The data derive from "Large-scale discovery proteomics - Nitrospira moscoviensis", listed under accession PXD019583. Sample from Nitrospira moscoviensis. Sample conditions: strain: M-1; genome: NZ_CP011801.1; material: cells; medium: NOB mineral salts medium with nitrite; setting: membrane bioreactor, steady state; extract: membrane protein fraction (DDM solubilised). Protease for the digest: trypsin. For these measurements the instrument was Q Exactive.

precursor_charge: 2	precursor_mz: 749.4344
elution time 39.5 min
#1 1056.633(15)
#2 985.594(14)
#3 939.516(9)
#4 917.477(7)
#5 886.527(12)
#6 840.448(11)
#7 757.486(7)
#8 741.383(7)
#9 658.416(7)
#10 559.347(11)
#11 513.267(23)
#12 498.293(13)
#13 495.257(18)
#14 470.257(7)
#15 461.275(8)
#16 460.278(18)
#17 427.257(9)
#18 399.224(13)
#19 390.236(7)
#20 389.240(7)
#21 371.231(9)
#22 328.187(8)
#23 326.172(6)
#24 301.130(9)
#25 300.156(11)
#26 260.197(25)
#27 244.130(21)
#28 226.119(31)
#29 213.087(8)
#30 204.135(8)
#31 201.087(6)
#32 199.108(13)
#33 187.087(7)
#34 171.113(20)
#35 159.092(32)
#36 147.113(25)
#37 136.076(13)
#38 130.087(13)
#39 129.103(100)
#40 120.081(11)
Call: [+27.9949]-GIDKAVEVVVAELK
Est. probability: 85%
Modifications: formylation on the N-terminus
Calculated monoisotopic mass: 1496.8450 Da
Matched intensity: 73%
Bond coverage: 11 of 13
Source protein: Chaperonin GroEL (groEL, A0A0K2G9S5)
Position in protein: 118-131
Precursor neutral mass: 1496.854 Da
Fragment assignments: 129.103 y1-H2O, 130.087 y1-NH3, 147.113 y1, 171.113 a2, 199.108 b2, 201.087 internal AE, 244.130 internal DK, 260.197 y2, 300.156 internal AVE, 328.187 internal VEV, 371.231 y3-H2O, 389.240 y3, 399.224 internal AVEV, 427.257 internal VEVV, 460.278 y4, 470.257 b9^2, 495.257 b5-H2O, 513.267 b5, 559.347 y5, 658.416 y6, 741.383 b7, 757.486 y7, 840.448 b8, 886.527 y8, 939.516 b9, 985.594 y9, 1056.633 y10